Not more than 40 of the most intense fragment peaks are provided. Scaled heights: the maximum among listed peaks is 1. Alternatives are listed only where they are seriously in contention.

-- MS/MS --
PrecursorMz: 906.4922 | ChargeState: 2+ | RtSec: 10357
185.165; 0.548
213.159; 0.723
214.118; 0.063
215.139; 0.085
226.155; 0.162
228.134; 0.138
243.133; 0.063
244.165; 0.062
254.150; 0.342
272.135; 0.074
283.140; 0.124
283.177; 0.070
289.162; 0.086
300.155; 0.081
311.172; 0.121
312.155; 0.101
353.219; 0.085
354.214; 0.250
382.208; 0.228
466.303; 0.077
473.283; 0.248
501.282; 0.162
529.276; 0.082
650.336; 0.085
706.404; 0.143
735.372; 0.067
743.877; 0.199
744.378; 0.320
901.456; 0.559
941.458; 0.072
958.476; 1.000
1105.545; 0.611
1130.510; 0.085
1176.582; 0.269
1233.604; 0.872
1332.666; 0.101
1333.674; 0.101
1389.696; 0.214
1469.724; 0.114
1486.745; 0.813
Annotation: 289.162 -> y2 +NR, 473.283 -> y4 +AL, 901.456 -> y8, 958.476 -> y9 +G, 1105.545 -> y10 +F, 1176.582 -> y11 +A, 1233.604 -> y12 +G, 1332.666 -> y13 +V, 1389.696 -> y14 +G, 1486.745 -> y15 +P, 743.877 -> y15++, 213.159 -> b2 +VL, 272.135 -> y2-NH3, 941.458 -> y9-NH3, 1469.724 -> y15-NH3, 185.165 -> a2, 214.118 -> int. GVG, 228.134 -> int. LN, 254.150 -> int. PGV, 311.172 -> int. PGVG, 382.208 -> int. PGVGA, 529.276 -> int. PGVGAF, 744.378 -> y15++ M+1, 1333.674 -> y13 M+1
Plausible peptides:
1. VLIPGVGAFGPAMEALNR | secure
Modifications: none
Formula: C82H134N22O22S
Precursor mass error: -3.6 ppm
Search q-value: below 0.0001
Source protein: Imidazole glycerol phosphate synthase subunit HisH (hisH, Q8KF56)
Observed mass: 1810.970 Da
Stretches of unproven order: V1-L2, P11-E14, A15-L16, N17-R18

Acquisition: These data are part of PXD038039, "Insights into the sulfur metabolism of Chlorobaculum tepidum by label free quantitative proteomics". The sample was sourced from Chlorobaculum tepidum TLS. Experimental condition: material: whole cell lysate; time: 40 hours post incubation. Enzyme: trypsin. Spectra were acquired by HCD fragmentation.